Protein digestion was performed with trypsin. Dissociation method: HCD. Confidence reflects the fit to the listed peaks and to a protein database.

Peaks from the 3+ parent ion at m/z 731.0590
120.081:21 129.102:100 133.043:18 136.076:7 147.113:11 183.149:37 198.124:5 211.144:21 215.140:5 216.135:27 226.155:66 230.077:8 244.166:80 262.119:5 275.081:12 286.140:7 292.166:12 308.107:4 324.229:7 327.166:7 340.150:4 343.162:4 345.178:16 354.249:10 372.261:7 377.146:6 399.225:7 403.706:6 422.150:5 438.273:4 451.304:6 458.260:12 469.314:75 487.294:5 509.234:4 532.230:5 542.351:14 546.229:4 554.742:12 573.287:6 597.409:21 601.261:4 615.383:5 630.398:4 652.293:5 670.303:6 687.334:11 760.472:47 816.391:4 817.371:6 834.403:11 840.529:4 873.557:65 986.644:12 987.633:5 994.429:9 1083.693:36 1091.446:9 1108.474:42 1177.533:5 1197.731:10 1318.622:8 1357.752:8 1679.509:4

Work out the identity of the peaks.
m/z 147.113: y_1 +K
m/z 244.166: y_2 +P
m/z 372.261: y_3 +K
m/z 469.314: y_4 +P
m/z 597.409: y_5 +K
m/z 760.472: y_6 +Y
m/z 873.557: y_7 +I
m/z 986.644: y_8 +I
m/z 1083.693: y_9 +P
m/z 542.351: y_9^2
m/z 1197.731: y_10 +N
m/z 216.135: b_2 +SK
m/z 345.178: b_3 +E
m/z 458.260: b_4 +L
m/z 573.287: b_5 +D
m/z 687.334: b_6 +N
m/z 834.403: b_7 +F
m/z 994.429: b_8 +C[Carbamidomethyl]
m/z 1108.474: b_9 +N
m/z 554.742: b_9^2
m/z 1318.622: b_11 +PI
m/z 129.102: y_1-18
m/z 226.155: y_2-18
m/z 354.249: y_3-18
m/z 451.304: y_4-18
m/z 198.124: b_2-18
m/z 327.166: b_3-18
m/z 670.303: b_6-17
m/z 816.391: b_7-18
m/z 817.371: b_7-17
m/z 1091.446: b_9-17
m/z 546.229: b_9-17^2
m/z 183.149: int. PI-28
m/z 211.144: int. PI
m/z 230.077: int. DN
m/z 262.119: int. NF
m/z 275.081: int. C[Carbamidomethyl]N
m/z 292.166: int. YK
m/z 308.107: int. FC[Carbamidomethyl]
m/z 324.229: int. PII
m/z 343.162: int. LDN
m/z 377.146: int. DNF
m/z 422.150: int. NFC[Carbamidomethyl]
m/z 438.273: int. NPII
m/z 487.294: int. PIIY
m/z 615.383: int. PIIYK
m/z 120.081: imm. F
m/z 133.043: imm. C(cam)
m/z 136.076: imm. Y

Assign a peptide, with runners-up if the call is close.
SKELDNFC[Carbamidomethyl]NPIIYKPKPK
Probability correct: 0.99
Competing matches: none